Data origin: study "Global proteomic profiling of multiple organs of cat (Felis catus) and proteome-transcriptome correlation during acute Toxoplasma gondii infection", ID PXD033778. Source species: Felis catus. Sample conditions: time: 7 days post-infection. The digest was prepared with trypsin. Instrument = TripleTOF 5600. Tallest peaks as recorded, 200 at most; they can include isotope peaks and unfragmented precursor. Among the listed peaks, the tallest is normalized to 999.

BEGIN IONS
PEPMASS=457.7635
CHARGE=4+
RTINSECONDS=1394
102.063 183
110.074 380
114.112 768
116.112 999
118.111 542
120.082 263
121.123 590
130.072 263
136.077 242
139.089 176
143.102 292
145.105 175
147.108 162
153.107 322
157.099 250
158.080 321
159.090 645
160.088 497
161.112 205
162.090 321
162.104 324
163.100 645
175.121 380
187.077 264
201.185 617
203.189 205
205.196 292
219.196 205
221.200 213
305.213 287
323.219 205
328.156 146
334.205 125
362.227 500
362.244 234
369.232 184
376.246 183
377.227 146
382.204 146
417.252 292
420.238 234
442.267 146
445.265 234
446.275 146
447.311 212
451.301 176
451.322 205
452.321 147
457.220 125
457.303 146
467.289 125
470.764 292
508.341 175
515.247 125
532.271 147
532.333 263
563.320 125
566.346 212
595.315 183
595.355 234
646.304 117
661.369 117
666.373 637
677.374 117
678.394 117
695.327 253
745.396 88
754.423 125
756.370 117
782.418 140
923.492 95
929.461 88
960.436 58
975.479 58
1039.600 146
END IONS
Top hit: [+304.2054]-GLGEQVGTVASRPPR (prob. 0.99)
PTMs: an iTRAQ 8-plex tag on the N-terminus; Precursor mass error: -1.1 ppm; Cleavages seen: 9 of 14; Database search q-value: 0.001; From protein: LRR binding FLII interacting protein 1 (LRRFIP1, A0ABI7WZS2); Residues: 709-723; Order not shown by the fragments: T8-R12
Fragment ions: reporter ion (114.112), reporter ion (116.112), reporter ion (118.111), reporter ion (121.123), y1 (175.121), tag ion (305.213), b1 (362.227), y3 (369.232), y8^2 (442.267), y9^2 (470.764), b3 (532.333), b4 (661.369), y6-NH3 (666.373), y13^2 (677.374), y9-NH3 (923.492), y10 (1039.600)